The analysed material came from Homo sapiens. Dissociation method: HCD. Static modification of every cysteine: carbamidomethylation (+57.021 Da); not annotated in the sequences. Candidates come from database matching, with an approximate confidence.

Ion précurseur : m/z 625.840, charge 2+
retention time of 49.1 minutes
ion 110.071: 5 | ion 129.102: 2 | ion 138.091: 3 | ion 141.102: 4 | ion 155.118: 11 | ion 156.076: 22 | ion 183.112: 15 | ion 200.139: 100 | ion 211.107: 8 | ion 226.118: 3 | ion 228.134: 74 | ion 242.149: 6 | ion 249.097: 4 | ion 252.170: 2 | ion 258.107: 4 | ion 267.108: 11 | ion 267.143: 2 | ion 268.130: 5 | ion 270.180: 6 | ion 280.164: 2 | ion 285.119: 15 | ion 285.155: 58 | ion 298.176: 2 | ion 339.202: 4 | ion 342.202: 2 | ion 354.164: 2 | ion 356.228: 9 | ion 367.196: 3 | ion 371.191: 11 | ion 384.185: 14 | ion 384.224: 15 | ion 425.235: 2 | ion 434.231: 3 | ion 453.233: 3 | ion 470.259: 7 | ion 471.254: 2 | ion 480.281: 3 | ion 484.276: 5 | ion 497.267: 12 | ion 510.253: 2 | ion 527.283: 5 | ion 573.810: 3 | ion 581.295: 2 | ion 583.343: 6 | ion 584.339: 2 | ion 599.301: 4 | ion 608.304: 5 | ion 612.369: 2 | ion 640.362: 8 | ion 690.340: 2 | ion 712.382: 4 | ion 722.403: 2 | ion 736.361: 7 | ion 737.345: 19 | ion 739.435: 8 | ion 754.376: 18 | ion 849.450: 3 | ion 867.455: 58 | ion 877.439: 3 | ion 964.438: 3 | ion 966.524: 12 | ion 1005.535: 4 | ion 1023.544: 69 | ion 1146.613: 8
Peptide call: NLGVIQELVEH
How sure: very strong
Calculated mass: 1249.6667 Da
Cleavages seen: 8 of 10
Precursor neutral mass: 1249.665 Da
Matched peaks: 200.139 (a2), 228.134 (b2), 1023.544 (y9), 285.155 (b3), 867.455 (y7), 156.076 (y1), 737.345 (y6-17), 754.376 (y6), 384.224 (b4), 285.119 (y2), 384.185 (y3), 966.524 (y8), 497.267 (y4), 267.108 (y2-18), 371.191 (int IQE), 356.228 (a4), 211.107 (b2-17), 736.361 (y6-18), 470.259 (int VIQE), 242.149 (int IQ), 270.180 (int LGV), 484.276 (int IQEL), 608.304 (y5-18), 268.130 (b3-17), 110.071 (immonium H), 258.107 (int QE), 1005.535 (y9-18), 849.450 (y7-18), 367.196 (b4-17), 434.231 (y7^2), 480.281 (b5-17), 342.202 (int ELV), 267.143 (b3-18)